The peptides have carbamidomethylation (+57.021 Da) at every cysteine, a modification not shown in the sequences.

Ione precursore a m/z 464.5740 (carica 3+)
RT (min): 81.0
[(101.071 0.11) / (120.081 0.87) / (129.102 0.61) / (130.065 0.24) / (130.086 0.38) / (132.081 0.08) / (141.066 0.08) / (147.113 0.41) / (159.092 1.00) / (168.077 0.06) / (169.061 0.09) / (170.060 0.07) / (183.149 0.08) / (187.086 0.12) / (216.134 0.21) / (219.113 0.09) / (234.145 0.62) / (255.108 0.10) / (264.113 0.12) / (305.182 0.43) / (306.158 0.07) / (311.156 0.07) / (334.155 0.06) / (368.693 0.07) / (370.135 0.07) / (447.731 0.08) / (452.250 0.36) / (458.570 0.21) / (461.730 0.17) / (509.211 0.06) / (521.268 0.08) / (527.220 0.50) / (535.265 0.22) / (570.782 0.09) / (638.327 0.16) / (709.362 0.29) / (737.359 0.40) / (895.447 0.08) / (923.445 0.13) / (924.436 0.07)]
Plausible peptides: {"QGSDRPLWFASK": "90%"}
Monoisotopic mass: 1390.6993 Da
Precursor error: +0.6 ppm
Observed mass: 1390.700 Da
Stretches of unproven order: Q1-L7
Fragment matches: 101.071 a1; 120.081 immonium F; 129.102 y1-H2O; 130.086 y1-NH3; 147.113 y1; 159.092 immonium W; 168.077 b2-H2O; 169.061 b2-NH3; 216.134 y2-H2O; 219.113 int FA; 234.145 y2; 255.108 b3-H2O; 264.113 b5-NH3++; 305.182 y3; 306.158 int WF-CO; 311.156 y5-NH3++; 334.155 int WF; 368.693 b7-H2O++; 370.135 b4-H2O; 452.250 y4; 458.570 prec-H2O+++; 461.730 b8-H2O++; 527.220 b5-NH3; 535.265 b9-H2O++; 570.782 b10-H2O++; 638.327 y5; 737.359 b7-NH3; 923.445 b8-NH3

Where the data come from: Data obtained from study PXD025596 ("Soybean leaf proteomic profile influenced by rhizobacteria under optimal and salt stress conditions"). Sample species: Glycine max. The sample: material: leaf; setting: growth chamber, vermiculite; time: 28 days after planting. The peptides result from digestion with trypsin. What were the spectra measured on? Q Exactive HF.